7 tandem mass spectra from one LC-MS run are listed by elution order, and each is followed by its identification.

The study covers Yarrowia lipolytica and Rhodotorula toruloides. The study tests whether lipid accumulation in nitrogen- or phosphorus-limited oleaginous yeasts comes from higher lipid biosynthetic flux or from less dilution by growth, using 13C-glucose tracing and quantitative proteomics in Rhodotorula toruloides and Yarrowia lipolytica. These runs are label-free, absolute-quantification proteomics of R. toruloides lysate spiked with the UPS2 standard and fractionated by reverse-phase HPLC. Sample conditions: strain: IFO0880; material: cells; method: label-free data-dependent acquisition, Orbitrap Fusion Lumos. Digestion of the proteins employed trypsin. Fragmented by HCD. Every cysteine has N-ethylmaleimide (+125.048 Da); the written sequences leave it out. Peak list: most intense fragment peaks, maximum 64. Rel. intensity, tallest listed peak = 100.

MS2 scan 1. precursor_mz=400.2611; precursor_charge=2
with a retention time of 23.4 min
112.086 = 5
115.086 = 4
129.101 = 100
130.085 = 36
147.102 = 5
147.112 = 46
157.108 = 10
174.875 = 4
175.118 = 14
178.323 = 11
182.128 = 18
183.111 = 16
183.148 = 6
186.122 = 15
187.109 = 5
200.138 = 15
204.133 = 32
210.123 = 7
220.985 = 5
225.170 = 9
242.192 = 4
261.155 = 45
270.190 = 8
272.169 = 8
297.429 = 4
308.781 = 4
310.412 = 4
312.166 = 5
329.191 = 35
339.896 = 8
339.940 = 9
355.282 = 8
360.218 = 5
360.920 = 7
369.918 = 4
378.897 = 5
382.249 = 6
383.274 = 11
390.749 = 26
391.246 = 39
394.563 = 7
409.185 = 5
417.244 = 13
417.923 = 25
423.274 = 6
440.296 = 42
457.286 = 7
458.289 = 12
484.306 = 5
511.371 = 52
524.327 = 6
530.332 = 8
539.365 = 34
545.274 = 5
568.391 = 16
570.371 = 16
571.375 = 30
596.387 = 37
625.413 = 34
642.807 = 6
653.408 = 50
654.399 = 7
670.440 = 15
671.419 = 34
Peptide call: RIIGVGGK - 99%
Backbone bonds with an ion: 6 of 7
Annotated peaks:
112.086 = 5 imm R-NH3
115.086 = 4 ?
129.101 = 100 y1-H2O
130.085 = 36 y1-NH3
147.102 = 5 ?
147.112 = 46 y1
157.108 = 10 ?
174.875 = 4 ?
175.118 = 14 ?
178.323 = 11 ?
182.128 = 18 ?
183.111 = 16 ?
183.148 = 6 ?
186.122 = 15 y2-H2O
187.109 = 5 y2-NH3
200.138 = 15 ?
204.133 = 32 y2
210.123 = 7 ?
220.985 = 5 ?
225.170 = 9 ?
242.192 = 4 ?
261.155 = 45 y3
270.190 = 8 b2
272.169 = 8 ?
297.429 = 4 ?
308.781 = 4 ?
310.412 = 4 ?
312.166 = 5 ?
329.191 = 35 ?
339.896 = 8 ?
339.940 = 9 ?
355.282 = 8 a3
360.218 = 5 y4
360.920 = 7 ?
369.918 = 4 ?
378.897 = 5 ?
382.249 = 6 ?
383.274 = 11 b3
390.749 = 26 ?
391.246 = 39 ?
394.563 = 7 ?
409.185 = 5 ?
417.244 = 13 y5
417.923 = 25 ?
423.274 = 6 b4-NH3
440.296 = 42 b4
457.286 = 7 ?
458.289 = 12 ?
484.306 = 5 ?
511.371 = 52 a5
524.327 = 6 ?
530.332 = 8 y6
539.365 = 34 b5
545.274 = 5 ?
568.391 = 16 a6
570.371 = 16 ?
571.375 = 30 ?
596.387 = 37 b6
625.413 = 34 a7
642.807 = 6 ?
653.408 = 50 b7
654.399 = 7 ?
670.440 = 15 ?
671.419 = 34 ?

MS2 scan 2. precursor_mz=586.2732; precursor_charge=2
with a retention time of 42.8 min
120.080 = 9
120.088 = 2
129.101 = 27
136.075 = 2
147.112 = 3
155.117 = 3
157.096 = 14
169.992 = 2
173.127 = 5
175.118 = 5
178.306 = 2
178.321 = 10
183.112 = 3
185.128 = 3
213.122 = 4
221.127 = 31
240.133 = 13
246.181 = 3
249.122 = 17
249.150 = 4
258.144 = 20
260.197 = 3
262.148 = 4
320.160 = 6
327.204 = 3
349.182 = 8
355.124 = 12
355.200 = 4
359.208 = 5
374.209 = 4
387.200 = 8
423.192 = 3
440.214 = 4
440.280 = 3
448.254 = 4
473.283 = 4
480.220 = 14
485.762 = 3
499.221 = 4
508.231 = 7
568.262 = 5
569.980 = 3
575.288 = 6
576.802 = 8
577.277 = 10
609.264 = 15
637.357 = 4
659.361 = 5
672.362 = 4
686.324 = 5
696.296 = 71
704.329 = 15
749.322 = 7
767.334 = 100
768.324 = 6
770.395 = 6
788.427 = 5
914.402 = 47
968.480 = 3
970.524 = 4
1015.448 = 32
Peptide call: GVTFASEMSSR - 99%
Backbone bonds with an ion: 9 of 10
Annotated peaks:
120.080 = 9 imm F
120.088 = 2 ?
129.101 = 27 a2
136.075 = 2 ?
147.112 = 3 ?
155.117 = 3 ?
157.096 = 14 b2
169.992 = 2 ?
173.127 = 5 ?
175.118 = 5 y1
178.306 = 2 ?
178.321 = 10 ?
183.112 = 3 ?
185.128 = 3 ?
213.122 = 4 ?
221.127 = 31 int(TF-CO)
240.133 = 13 b3-H2O
246.181 = 3 ?
249.122 = 17 int(TF)
249.150 = 4 ?
258.144 = 20 b3
260.197 = 3 ?
262.148 = 4 y2
320.160 = 6 int(TFA)
327.204 = 3 ?
349.182 = 8 y3
355.124 = 12 ?
355.200 = 4 ?
359.208 = 5 ?
374.209 = 4 ?
387.200 = 8 b4-H2O
423.192 = 3 ?
440.214 = 4 ?
440.280 = 3 ?
448.254 = 4 ?
473.283 = 4 ?
480.220 = 14 y4
485.762 = 3 ?
499.221 = 4 y9-H2O 2+
508.231 = 7 y9 2+
568.262 = 5 ?
569.980 = 3 ?
575.288 = 6 ?
576.802 = 8 ?
577.277 = 10 ?
609.264 = 15 y5
637.357 = 4 ?
659.361 = 5 ?
672.362 = 4 ?
686.324 = 5 ?
696.296 = 71 y6
704.329 = 15 ?
749.322 = 7 y7-H2O
767.334 = 100 y7
768.324 = 6 ?
770.395 = 6 ?
788.427 = 5 ?
914.402 = 47 y8
968.480 = 3 ?
970.524 = 4 ?
1015.448 = 32 y9

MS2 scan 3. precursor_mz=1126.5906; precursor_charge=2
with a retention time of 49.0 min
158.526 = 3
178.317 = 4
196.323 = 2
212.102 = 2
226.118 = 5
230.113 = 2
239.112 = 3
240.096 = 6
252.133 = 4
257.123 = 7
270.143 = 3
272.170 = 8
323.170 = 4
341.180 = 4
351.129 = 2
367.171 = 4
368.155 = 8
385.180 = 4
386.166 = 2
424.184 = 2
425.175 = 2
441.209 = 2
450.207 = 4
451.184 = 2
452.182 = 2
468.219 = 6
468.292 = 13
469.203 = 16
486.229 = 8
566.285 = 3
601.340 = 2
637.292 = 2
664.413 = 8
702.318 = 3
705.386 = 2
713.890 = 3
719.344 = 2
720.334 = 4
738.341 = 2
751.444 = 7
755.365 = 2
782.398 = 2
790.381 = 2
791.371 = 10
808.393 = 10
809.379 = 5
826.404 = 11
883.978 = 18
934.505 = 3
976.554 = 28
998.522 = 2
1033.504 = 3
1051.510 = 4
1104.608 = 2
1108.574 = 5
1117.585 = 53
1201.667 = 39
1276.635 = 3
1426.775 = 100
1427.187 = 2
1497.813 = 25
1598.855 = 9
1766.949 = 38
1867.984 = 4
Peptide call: QQQTPATAPQPQPGASPVPVPR - 99%
Backbone bonds with an ion: 13 of 21
Annotated peaks:
158.526 = 3 ?
178.317 = 4 ?
196.323 = 2 ?
212.102 = 2 int(QT-H2O)
226.118 = 5 int(PQ)
230.113 = 2 int(QT)
239.112 = 3 b2-H2O
240.096 = 6 b2-NH3
252.133 = 4 int(TPA-H2O)
257.123 = 7 b2
270.143 = 3 int(TPA)
272.170 = 8 y2
323.170 = 4 int(PQP)
341.180 = 4 int(PATA)
351.129 = 2 ?
367.171 = 4 b3-H2O
368.155 = 8 b3-NH3
385.180 = 4 b3
386.166 = 2 ?
424.184 = 2 ?
425.175 = 2 ?
441.209 = 2 ?
450.207 = 4 ?
451.184 = 2 ?
452.182 = 2 ?
468.219 = 6 b4-H2O
468.292 = 13 y4
469.203 = 16 b4-NH3
486.229 = 8 b4
566.285 = 3 ?
601.340 = 2 y12 2+
637.292 = 2 b6-NH3
664.413 = 8 y6
702.318 = 3 ?
705.386 = 2 y14-NH3 2+
713.890 = 3 y14 2+
719.344 = 2 ?
720.334 = 4 ?
738.341 = 2 b7-NH3
751.444 = 7 y7
755.365 = 2 b7
782.398 = 2 ?
790.381 = 2 ?
791.371 = 10 ?
808.393 = 10 b8-H2O
809.379 = 5 b8-NH3
826.404 = 11 b8
883.978 = 18 y18 2+
934.505 = 3 y19 2+
976.554 = 28 y10
998.522 = 2 y20 2+
1033.504 = 3 b10-H2O
1051.510 = 4 b10
1104.608 = 2 y11
1108.574 = 5 ?
1117.585 = 53 precursor-H2O 2+
1201.667 = 39 y12
1276.635 = 3 b12
1426.775 = 100 y14
1427.187 = 2 ?
1497.813 = 25 y15
1598.855 = 9 y16
1766.949 = 38 y18
1867.984 = 4 y19

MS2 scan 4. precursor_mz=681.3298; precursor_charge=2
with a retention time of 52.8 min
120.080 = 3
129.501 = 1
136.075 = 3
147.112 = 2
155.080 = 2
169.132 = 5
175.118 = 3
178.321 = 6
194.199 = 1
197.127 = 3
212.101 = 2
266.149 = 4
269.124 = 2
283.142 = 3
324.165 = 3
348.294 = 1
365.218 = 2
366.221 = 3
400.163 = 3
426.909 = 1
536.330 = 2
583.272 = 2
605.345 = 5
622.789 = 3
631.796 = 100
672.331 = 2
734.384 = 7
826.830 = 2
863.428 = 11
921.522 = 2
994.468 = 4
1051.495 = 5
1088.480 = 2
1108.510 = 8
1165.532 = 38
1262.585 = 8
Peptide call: VPGGGMEESMLVR - 99%
Backbone bonds with an ion: 10 of 12
Annotated peaks:
120.080 = 3 ?
129.501 = 1 ?
136.075 = 3 ?
147.112 = 2 ?
155.080 = 2 int(PG)
169.132 = 5 a2
175.118 = 3 y1
178.321 = 6 ?
194.199 = 1 ?
197.127 = 3 b2
212.101 = 2 int(PGG)
266.149 = 4 ?
269.124 = 2 int(PGGG)
283.142 = 3 ?
324.165 = 3 ?
348.294 = 1 ?
365.218 = 2 ?
366.221 = 3 ?
400.163 = 3 int(PGGGM)
426.909 = 1 ?
536.330 = 2 ?
583.272 = 2 y11 2+
605.345 = 5 y5
622.789 = 3 y12-H2O 2+
631.796 = 100 y12 2+
672.331 = 2 precursor-H2O 2+
734.384 = 7 y6
826.830 = 2 ?
863.428 = 11 y7
921.522 = 2 ?
994.468 = 4 y8
1051.495 = 5 y9
1088.480 = 2 b11
1108.510 = 8 y10
1165.532 = 38 y11
1262.585 = 8 y12

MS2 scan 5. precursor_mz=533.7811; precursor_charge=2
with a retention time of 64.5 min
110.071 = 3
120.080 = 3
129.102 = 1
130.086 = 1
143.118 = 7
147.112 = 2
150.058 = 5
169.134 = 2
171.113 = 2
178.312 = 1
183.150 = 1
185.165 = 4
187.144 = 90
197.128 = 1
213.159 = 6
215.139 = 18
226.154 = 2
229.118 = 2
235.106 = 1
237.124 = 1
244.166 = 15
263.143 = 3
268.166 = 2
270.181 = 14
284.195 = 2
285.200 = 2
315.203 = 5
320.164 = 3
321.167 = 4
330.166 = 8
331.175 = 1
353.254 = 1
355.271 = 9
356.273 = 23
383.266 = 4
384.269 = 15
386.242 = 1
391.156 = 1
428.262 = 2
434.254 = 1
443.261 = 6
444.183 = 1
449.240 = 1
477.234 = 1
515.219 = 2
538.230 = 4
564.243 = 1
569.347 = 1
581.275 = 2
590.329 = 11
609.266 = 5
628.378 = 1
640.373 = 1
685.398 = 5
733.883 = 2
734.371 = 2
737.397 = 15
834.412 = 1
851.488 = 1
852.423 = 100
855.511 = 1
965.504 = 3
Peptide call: TIDFFGAAPK - 99%
Backbone bonds with an ion: 9 of 9
Annotated peaks:
110.071 = 3 ?
120.080 = 3 imm F
129.102 = 1 y1-H2O
130.086 = 1 y1-NH3
143.118 = 7 ?
147.112 = 2 y1
150.058 = 5 ?
169.134 = 2 ?
171.113 = 2 ?
178.312 = 1 ?
183.150 = 1 ?
185.165 = 4 ?
187.144 = 90 a2
197.128 = 1 b2-H2O
213.159 = 6 ?
215.139 = 18 b2
226.154 = 2 y2-H2O
229.118 = 2 int(ID)
235.106 = 1 ?
237.124 = 1 ?
244.166 = 15 y2
263.143 = 3 ?
268.166 = 2 ?
270.181 = 14 ?
284.195 = 2 ?
285.200 = 2 ?
315.203 = 5 y3
320.164 = 3 ?
321.167 = 4 ?
330.166 = 8 b3
331.175 = 1 ?
353.254 = 1 ?
355.271 = 9 ?
356.273 = 23 ?
383.266 = 4 ?
384.269 = 15 ?
386.242 = 1 y4
391.156 = 1 ?
428.262 = 2 ?
434.254 = 1 ?
443.261 = 6 y5
444.183 = 1 ?
449.240 = 1 a4
477.234 = 1 b4
515.219 = 2 ?
538.230 = 4 ?
564.243 = 1 ?
569.347 = 1 ?
581.275 = 2 ?
590.329 = 11 y6
609.266 = 5 ?
628.378 = 1 ?
640.373 = 1 ?
685.398 = 5 ?
733.883 = 2 ?
734.371 = 2 ?
737.397 = 15 y7
834.412 = 1 y8-H2O
851.488 = 1 ?
852.423 = 100 y8
855.511 = 1 ?
965.504 = 3 y9

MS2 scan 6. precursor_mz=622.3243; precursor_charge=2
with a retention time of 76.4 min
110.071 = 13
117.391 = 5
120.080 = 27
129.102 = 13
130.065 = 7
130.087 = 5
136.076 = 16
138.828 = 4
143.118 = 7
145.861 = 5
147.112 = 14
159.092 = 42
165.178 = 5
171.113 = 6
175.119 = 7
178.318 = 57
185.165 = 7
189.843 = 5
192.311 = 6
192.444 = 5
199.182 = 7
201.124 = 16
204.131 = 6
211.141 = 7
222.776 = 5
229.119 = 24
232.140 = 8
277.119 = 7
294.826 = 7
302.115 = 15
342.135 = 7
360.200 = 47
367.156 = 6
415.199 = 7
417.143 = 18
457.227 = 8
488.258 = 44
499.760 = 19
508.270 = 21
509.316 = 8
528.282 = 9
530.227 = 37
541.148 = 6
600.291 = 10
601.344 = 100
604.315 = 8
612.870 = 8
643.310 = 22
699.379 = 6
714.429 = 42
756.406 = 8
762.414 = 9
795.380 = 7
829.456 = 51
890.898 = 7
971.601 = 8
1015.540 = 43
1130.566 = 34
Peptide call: IDWDILQGAGR - 99%
Backbone bonds with an ion: 9 of 10
Annotated peaks:
110.071 = 13 ?
117.391 = 5 ?
120.080 = 27 ?
129.102 = 13 ?
130.065 = 7 ?
130.087 = 5 ?
136.076 = 16 ?
138.828 = 4 ?
143.118 = 7 ?
145.861 = 5 ?
147.112 = 14 ?
159.092 = 42 imm W
165.178 = 5 ?
171.113 = 6 ?
175.119 = 7 y1
178.318 = 57 ?
185.165 = 7 ?
189.843 = 5 ?
192.311 = 6 ?
192.444 = 5 ?
199.182 = 7 ?
201.124 = 16 a2
204.131 = 6 ?
211.141 = 7 ?
222.776 = 5 ?
229.119 = 24 b2
232.140 = 8 y2
277.119 = 7 ?
294.826 = 7 ?
302.115 = 15 int(DW)
342.135 = 7 ?
360.200 = 47 y4
367.156 = 6 ?
415.199 = 7 b3
417.143 = 18 int(DWD)
457.227 = 8 ?
488.258 = 44 y5
499.760 = 19 y9-NH3 2+
508.270 = 21 y9 2+
509.316 = 8 ?
528.282 = 9 int(WDIL)
530.227 = 37 b4
541.148 = 6 ?
600.291 = 10 ?
601.344 = 100 y6
604.315 = 8 ?
612.870 = 8 ?
643.310 = 22 b5
699.379 = 6 ?
714.429 = 42 y7
756.406 = 8 ?
762.414 = 9 ?
795.380 = 7 ?
829.456 = 51 y8
890.898 = 7 ?
971.601 = 8 ?
1015.540 = 43 y9
1130.566 = 34 y10

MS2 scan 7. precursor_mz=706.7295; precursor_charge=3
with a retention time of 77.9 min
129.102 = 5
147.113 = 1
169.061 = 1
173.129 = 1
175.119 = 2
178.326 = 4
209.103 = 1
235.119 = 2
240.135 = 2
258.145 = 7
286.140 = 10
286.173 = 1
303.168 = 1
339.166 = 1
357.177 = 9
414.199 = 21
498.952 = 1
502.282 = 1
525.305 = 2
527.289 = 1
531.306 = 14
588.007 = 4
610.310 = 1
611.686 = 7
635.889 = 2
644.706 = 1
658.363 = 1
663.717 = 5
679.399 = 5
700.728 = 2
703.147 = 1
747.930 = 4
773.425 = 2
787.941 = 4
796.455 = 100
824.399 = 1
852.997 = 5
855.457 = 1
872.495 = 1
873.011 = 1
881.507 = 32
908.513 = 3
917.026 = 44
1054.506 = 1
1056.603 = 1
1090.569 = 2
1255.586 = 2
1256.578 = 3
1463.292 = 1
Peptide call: (ac)-SGVAGLPHSGINNLTTLLRR - 90%
Backbone bonds with an ion: 10 of 19
Annotated peaks:
129.102 = 5 ?
147.113 = 1 ?
169.061 = 1 b2-H2O
173.129 = 1 ?
175.119 = 2 y1
178.326 = 4 ?
209.103 = 1 ?
235.119 = 2 int(PH)
240.135 = 2 ?
258.145 = 7 a3
286.140 = 10 b3
286.173 = 1 ?
303.168 = 1 ?
339.166 = 1 b4-H2O
357.177 = 9 b4
414.199 = 21 b5
498.952 = 1 ?
502.282 = 1 ?
525.305 = 2 ?
527.289 = 1 ?
531.306 = 14 ?
588.007 = 4 ?
610.310 = 1 ?
611.686 = 7 y17 3+
635.889 = 2 y11 2+
644.706 = 1 y18 3+
658.363 = 1 ?
663.717 = 5 y19 3+
679.399 = 5 y12 2+
700.728 = 2 precursor-H2O 3+
703.147 = 1 ?
747.930 = 4 y13 2+
773.425 = 2 ?
787.941 = 4 y14-NH3 2+
796.455 = 100 y14 2+
824.399 = 1 ?
852.997 = 5 y15 2+
855.457 = 1 ?
872.495 = 1 y16-H2O 2+
873.011 = 1 ?
881.507 = 32 y16 2+
908.513 = 3 y17-NH3 2+
917.026 = 44 y17 2+
1054.506 = 1 ?
1056.603 = 1 ?
1090.569 = 2 ?
1255.586 = 2 ?
1256.578 = 3 ?
1463.292 = 1 ?